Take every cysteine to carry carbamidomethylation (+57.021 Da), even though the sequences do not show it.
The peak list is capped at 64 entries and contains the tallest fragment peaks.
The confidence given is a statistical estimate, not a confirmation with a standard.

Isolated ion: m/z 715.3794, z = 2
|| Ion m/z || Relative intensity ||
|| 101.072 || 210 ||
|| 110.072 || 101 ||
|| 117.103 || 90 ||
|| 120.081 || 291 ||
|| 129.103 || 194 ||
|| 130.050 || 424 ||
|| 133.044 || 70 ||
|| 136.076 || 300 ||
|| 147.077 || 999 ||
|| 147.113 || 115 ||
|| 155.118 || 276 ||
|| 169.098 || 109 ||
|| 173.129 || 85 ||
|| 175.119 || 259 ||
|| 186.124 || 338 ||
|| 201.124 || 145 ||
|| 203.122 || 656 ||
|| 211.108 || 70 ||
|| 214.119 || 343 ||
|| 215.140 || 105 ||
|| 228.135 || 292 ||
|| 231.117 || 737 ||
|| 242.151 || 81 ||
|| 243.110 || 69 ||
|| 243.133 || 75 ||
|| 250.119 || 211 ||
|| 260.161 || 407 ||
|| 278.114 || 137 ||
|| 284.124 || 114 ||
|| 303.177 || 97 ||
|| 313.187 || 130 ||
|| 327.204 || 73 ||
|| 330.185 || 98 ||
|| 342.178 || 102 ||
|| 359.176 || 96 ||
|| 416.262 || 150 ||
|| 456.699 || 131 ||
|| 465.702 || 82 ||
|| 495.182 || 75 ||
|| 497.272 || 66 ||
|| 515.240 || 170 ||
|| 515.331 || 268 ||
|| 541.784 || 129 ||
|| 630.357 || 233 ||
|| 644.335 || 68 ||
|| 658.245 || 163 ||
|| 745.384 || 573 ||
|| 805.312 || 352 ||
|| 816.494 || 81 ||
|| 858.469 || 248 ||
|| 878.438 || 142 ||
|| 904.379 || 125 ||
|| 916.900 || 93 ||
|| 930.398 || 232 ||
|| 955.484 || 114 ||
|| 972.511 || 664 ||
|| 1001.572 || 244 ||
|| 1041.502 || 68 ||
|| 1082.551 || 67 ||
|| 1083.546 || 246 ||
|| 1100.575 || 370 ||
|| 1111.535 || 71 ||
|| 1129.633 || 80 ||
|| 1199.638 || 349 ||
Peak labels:
101.072	immonium Q
175.119	y(1)
203.122	a(2)
231.117	b(2)
303.177	y(2)
330.185	b(3)
342.178	VQN internal
359.176	MVQ internal
416.262	y(3)
515.331	y(4)
541.784	y(9)-18(2+)
630.357	y(5)
745.384	y(6)
858.469	y(7)
955.484	y(8)-17
972.511	y(8)
1082.551	y(9)-18
1083.546	y(9)-17
1100.575	y(9)
1199.638	y(10)
Putative peptide: VMVQNIDDVLQR
Match confidence: 99%
Chemical formula: C60H104N18O20S | Calculated mass: 1428.7395 Da | Share of listed intensity explained: 42% | Protein: Vesicle-trafficking protein SEC22b (LOC116308260, A0A6P8JDB1) | Measured neutral mass: 1428.744 Da

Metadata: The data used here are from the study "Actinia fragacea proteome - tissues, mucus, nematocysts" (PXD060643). This sample is of Actinia fragacea origin. Conditions of this sample: extract: SDT buffer protein extract, trypsin digest. Enzyme: trypsin. MS2 spectra: HCD, acquired on Q Exactive HF.